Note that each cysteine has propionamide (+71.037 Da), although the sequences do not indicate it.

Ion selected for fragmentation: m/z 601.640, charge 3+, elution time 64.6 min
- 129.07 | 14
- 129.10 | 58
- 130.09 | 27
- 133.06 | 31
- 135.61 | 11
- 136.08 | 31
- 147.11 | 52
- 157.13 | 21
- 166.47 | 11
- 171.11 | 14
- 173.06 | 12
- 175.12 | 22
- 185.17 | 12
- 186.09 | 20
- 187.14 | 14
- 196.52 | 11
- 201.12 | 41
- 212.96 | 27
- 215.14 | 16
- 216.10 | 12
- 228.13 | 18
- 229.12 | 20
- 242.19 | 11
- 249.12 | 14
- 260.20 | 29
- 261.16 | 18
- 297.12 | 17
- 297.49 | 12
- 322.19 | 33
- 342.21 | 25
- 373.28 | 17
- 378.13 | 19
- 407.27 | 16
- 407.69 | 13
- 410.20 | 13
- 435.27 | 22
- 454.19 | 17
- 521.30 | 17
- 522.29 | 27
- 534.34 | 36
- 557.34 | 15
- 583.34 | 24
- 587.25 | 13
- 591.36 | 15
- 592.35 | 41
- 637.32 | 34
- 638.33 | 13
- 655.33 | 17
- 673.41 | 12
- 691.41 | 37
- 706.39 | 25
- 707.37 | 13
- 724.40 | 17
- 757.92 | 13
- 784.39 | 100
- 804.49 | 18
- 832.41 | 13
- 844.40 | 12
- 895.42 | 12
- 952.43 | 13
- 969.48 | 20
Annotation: y6 784.39 | y1-H2O 129.10 | y1 147.11 | b5 534.34 | y5 637.32 | b3 322.19 | y2 260.20 | y4 522.29 | y1-NH3 130.09 | b7 706.39 | b4 435.27 | a2 157.13 | y8 969.48 | int(FDD) 378.13 | y3 407.27 | b6 591.36 | y8-NH3 952.43 | y7-NH3 895.42 | y2-H2O 242.19
Peptide: LAHLVGDQGQFDDFLK, probability 0.99
Chemical formula: C82H123N21O25
Share of listed intensity explained: 43%
Order not shown by the fragments: L1-H3, G9-Q10

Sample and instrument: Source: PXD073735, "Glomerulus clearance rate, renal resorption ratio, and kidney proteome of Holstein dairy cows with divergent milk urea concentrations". The sample derives from Bos taurus. Sample conditions: strain: German Holstein; material: kidney cortex and medulla; medium: total mixed ration, 15% crude protein. Enzyme used for proteolysis: trypsin. Analysis was carried out on Q Exactive HF.